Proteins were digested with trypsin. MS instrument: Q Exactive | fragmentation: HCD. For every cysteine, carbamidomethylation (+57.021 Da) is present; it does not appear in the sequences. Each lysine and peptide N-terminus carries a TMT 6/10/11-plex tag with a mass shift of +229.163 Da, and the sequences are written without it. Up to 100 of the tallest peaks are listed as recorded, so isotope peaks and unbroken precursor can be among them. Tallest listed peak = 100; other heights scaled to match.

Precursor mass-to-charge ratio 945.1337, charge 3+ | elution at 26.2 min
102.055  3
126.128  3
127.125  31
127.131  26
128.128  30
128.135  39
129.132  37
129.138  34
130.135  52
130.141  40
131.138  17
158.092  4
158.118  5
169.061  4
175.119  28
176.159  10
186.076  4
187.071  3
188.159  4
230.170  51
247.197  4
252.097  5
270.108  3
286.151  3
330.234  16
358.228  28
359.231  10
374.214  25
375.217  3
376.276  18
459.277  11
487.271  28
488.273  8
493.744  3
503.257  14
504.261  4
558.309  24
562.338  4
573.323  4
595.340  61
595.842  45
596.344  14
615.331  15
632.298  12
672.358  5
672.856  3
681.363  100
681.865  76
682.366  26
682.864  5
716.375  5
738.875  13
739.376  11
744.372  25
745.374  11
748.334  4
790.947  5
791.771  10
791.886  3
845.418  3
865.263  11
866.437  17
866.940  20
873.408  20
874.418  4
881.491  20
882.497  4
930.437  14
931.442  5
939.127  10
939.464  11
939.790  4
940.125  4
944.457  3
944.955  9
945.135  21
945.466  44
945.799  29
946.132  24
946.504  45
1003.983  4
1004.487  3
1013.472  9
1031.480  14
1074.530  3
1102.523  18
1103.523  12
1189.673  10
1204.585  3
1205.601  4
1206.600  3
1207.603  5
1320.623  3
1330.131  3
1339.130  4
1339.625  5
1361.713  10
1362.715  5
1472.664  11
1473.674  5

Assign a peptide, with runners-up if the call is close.
QEAGEEGTAPSAN(deam)GDTKVEEAQR
Match probability: 99%
Other candidates: none found

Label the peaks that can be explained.
immonium E: 102.055
reporter: 126.128
reporter: 127.125
reporter: 127.131
reporter: 128.128
reporter: 128.135
reporter: 129.132
reporter: 129.138
reporter: 130.135
reporter: 130.141
reporter: 131.138
y1-NH3+: 158.092
internal GE-H2O: 169.061
y1+: 175.119
internal GE: 187.071
intact tag: 230.170
y2-NH3+: 286.151
a1+: 330.234
b1+: 358.228
b1+ isotope: 359.231
y3+: 374.214
y3+ isotope: 375.217
a2+: 459.277
b2+: 487.271
b2+ isotope: 488.273
y4+: 503.257
y4+ isotope: 504.261
b3+: 558.309
y8++: 595.340
y8++ isotope: 595.842
y8++ 2nd isotope: 596.344
b4+: 615.331
y5+: 632.298
y10-H2O++: 672.358
y10-H2O++ isotope: 672.856
y10++: 681.363
y10++ isotope: 681.865
y10++ 2nd isotope: 682.366
y10++ 3rd isotope: 682.864
a5+: 716.375
y11++: 738.875
y11++ isotope: 739.376
b5+: 744.372
b5+ isotope: 745.374
a6+: 845.418
y14++: 866.437
y14++ isotope: 866.940
b6+: 873.408
b6+ isotope: 874.418
b7+: 930.437
b7+ isotope: 931.442
p-H2O+++: 939.127
p-H2O+++ isotope: 939.464
p-H2O+++ 2nd isotope: 939.790
p-H2O+++ 3rd isotope: 940.125
p+++: 945.135
p+++ isotope: 945.466
p+++ 2nd isotope: 945.799
p+++ 3rd isotope: 946.132
b8-H2O+: 1013.472
b8+: 1031.480
a9+: 1074.530
b9+: 1102.523
b9+ isotope: 1103.523
y8+: 1189.673
b22++: 1330.131
y10+: 1361.713
y10+ isotope: 1362.715
b13+: 1472.664
b13+ isotope: 1473.674